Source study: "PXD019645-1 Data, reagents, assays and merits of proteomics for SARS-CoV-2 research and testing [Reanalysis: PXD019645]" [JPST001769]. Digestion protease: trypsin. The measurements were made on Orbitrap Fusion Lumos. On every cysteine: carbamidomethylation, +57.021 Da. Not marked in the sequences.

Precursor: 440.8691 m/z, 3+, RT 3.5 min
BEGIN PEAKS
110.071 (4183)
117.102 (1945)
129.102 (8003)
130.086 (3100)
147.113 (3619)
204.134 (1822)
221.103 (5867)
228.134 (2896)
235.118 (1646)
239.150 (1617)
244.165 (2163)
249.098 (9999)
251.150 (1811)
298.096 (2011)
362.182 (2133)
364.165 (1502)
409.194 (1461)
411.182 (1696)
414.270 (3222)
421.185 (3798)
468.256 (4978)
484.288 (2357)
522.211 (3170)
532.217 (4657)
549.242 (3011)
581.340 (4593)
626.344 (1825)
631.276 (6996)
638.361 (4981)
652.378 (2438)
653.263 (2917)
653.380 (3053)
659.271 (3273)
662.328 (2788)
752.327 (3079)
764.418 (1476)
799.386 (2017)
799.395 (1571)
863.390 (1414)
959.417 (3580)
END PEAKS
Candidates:
1. (pyro)-QHICHIQGCGK [0.99]
PTMs: cyclisation to pyroglutamate on the N-terminus | Elemental formula: C54H85N19O16S2 | Monoisotopic mass: 1319.5863 Da | Mass error: -0.6 ppm | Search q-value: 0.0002 | Observed mass: 1319.585 Da | Order taken from the database: Q1-H2
Fragment ions:
ion	m/z
y1	147.113
y2	204.134
y3	364.165
y4	421.185
y5	549.242
y6	662.328
y7	799.386
y8	959.417
b2	249.098
b3	362.182
b4	522.211
b5	659.271
y1-H2O	129.102
y1-NH3	130.086
y5-NH3	532.217
a2	221.103
a5	631.276
internal HI	251.150
internal CH	298.096
internal HIC	411.182
imm(H)	110.071